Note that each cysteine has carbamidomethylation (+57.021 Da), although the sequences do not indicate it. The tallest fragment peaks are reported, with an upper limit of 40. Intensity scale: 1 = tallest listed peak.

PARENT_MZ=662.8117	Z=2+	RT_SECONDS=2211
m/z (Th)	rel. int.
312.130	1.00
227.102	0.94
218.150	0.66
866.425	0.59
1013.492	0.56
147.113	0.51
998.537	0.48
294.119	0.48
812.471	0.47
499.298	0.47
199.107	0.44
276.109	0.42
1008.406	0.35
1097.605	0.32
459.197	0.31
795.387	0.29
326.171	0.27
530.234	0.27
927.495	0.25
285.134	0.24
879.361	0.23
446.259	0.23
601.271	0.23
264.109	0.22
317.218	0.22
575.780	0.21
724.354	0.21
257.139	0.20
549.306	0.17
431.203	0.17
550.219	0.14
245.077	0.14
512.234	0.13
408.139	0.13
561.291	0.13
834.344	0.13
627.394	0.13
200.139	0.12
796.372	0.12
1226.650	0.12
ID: SSHFAAYDEVAK
ID confidence: 0.99
Other candidates: none
Mods: none | Molecular formula: C59H85N15O20 | Precursor mass error: -0.5 ppm | Share of listed intensity explained: 59% | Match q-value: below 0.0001 | Protein match: Glutamate-cysteine ligase (gshA, Q1LRU8) | Residues: 211-222 | Species: Cupriavidus metallidurans | Precursor neutral mass: 1323.609 Da | Residues the ladder does not order: none
Fragment annotation: y1 (147.113); y2-H2O (200.139); y2 (218.150); int DE (245.077); int HF-CO (257.139); int HF (285.134); b3-H2O (294.119); b3 (312.130); y3 (317.218); int YDE (408.139); a4 (431.203); y4 (446.259); b4 (459.197); b5 (530.234); y5 (561.291); y10++ (575.780); b6 (601.271); y6 (724.354); y7 (795.387); y8 (866.425); b8 (879.361); b9 (1008.406); y9 (1013.492)

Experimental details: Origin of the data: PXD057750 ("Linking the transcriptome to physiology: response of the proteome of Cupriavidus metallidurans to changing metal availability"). The biological source of the sample is Cupriavidus metallidurans CH34. Cleaved with trypsin. Peptides were fragmented with HCD and the spectra were recorded on Orbitrap Exploris 480.